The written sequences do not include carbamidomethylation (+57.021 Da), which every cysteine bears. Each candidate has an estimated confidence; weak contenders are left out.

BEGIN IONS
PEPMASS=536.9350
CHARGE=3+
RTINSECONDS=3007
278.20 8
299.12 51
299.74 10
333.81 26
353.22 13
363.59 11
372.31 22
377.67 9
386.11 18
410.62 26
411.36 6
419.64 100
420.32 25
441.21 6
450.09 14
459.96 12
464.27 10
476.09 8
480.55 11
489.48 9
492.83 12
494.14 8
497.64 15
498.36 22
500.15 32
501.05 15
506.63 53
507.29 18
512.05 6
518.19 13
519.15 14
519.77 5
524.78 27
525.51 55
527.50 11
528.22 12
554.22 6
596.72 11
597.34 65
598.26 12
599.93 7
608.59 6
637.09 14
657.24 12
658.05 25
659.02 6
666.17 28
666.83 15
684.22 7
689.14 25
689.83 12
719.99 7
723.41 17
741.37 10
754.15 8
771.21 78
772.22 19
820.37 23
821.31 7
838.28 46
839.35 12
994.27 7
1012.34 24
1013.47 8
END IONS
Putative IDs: {"YNDQHIPGSPFTAR[+6.0201]": "secure, 99%"}
PTMs: a heavy SILAC label on R14
Chemical formula: C65[13C]6H103N21O22
Mass error: +2.7 ppm
Protein match: Filamin-A (Flna, Q8BTM8)
Residues: 1938-1951
Organism: Mus musculus
Residues the ladder does not order: N2-D3, Q4-H5, T12-R14
Peaks accounted for: {"y3 +TAR[+6.0201]": 353.22, "y4 +F": 500.15, "y5 +P": 597.34, "y5 2+": 299.12, "y6 +S": 684.22, "y7 +G": 741.37, "y8 +P": 838.28, "y8 2+": 419.64, "y9 2+ +I": 476.09, "y11 2+ +QH": 608.59, "y13 2+ +ND": 723.41, "b5": 658.05, "b6 +I": 771.21, "b6 2+": 386.11, "b9 +PGS": 1012.34, "b9 2+": 506.63, "y8-H2O": 820.37, "y11-H2O 2+": 599.93, "b6-NH3": 754.15, "b9-H2O": 994.27, "b9-H2O 2+": 497.64, "y12 2+ or y6-H2O": 666.17, "y5 isotope": 598.26, "b5 isotope": 659.02, "b6 isotope": 772.22, "y8 isotope": 839.35, "b9 isotope": 1013.47}

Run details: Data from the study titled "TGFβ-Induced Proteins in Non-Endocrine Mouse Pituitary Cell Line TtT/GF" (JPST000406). In terms of species, the sample is from Mus musculus. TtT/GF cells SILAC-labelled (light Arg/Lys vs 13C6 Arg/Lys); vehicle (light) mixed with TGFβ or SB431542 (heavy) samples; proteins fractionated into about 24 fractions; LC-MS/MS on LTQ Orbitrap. Experimental condition: strain: TtT/GF; material: cultured cells; silac mix: vehicle (light) and SB431542 TGFβ receptor I inhibitor (heavy); fraction: fraction 15. Protease: trypsin. The data come from LTQ Orbitrap. MS2 resolution: low (0.5 m/z tolerance).